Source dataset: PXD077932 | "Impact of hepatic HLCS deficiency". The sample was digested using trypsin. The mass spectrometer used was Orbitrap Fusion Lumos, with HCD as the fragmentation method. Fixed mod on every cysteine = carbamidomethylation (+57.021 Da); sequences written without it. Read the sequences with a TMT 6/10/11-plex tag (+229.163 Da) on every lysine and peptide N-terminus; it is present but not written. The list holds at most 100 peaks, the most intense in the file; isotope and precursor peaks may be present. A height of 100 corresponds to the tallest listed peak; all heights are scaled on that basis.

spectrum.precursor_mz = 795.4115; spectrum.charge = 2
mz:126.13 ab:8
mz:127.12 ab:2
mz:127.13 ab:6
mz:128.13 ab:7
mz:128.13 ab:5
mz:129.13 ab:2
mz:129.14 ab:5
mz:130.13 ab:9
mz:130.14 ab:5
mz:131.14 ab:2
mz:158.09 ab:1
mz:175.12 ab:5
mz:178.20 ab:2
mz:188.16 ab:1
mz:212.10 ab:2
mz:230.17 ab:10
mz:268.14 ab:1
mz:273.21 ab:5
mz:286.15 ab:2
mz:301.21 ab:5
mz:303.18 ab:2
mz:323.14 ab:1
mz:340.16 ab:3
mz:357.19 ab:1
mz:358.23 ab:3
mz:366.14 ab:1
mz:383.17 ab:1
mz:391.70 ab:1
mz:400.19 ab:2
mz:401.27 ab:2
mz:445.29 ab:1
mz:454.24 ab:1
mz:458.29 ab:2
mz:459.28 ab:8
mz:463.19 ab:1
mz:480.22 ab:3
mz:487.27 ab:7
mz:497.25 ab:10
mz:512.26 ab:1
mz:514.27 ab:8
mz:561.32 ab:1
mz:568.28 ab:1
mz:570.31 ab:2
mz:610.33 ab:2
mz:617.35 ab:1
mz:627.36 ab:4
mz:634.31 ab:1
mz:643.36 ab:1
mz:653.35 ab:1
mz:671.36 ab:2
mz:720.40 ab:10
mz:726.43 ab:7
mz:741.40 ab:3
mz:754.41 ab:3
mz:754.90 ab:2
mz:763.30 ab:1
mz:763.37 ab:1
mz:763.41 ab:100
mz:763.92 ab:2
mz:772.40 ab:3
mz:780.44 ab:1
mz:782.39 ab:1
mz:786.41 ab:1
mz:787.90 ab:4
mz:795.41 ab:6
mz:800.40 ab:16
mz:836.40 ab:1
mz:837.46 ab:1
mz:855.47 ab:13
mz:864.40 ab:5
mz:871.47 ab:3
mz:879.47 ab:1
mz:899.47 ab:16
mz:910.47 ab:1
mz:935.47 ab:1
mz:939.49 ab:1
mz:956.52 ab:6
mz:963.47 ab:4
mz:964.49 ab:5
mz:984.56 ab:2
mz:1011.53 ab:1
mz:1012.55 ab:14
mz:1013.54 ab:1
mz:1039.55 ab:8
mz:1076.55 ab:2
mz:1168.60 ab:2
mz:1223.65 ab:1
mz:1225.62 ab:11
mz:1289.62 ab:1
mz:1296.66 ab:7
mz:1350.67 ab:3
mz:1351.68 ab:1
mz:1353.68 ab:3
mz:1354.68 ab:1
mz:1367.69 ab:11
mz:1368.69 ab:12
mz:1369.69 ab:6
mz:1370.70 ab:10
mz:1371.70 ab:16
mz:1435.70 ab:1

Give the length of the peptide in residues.
Peptide length = 12 residues.

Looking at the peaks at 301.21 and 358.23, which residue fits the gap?
With a residue mass of 57.02, glycine (G) matches the gap of 57.02.

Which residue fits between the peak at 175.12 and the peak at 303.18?
The match is glutamine (Q): gap 128.06, residue mass 128.06.

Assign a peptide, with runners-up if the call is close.
AGEM[+15.9949]TEVLPNQR 99%

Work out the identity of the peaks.
763.41: precursor-CH4SO^2 | 899.47: b7-CH4SO | 800.40: b6-CH4SO | 1012.55: b8-CH4SO | 855.47: y7 | 1225.62: y11-CH4SO | 230.17: intact tag | 497.25: y4-NH3 | 130.13: reporter | 514.27: y4 | 126.13: reporter | 459.28: a3 | 1039.55: y9-CH4SO | 487.27: b3 | 128.13: reporter | 726.43: y6 | 127.13: reporter | 795.41: precursor^2 | 956.52: y8 | 130.14: reporter | 301.21: b1 | 175.12: y1 | 128.13: reporter | 864.40: b6 | 129.14: reporter | 273.21: a1 | 627.36: y5 | 963.47: b7 | 358.23: b2 | 340.16: internal PNQ | 763.92: precursor-CH4SO^2 13C | 127.12: reporter | 1076.55: b8 | 671.36: b5-CH4SO | 286.15: y2-NH3 | 129.13: reporter | 400.19: y3-NH3 | 570.31: b4-CH4SO | 131.14: reporter | 610.33: y5-NH3 | 303.18: y2 | 1168.60: y10-CH4SO | 1223.65: b10-CH4SO | 935.47: a7 | 634.31: b4 | 939.49: y8-NH3 | 158.09: y1-NH3 | 786.41: precursor-H2O^2 | 836.40: a6 | 1289.62: y11 | 837.46: y7-H2O

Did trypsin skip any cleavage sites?
It has none.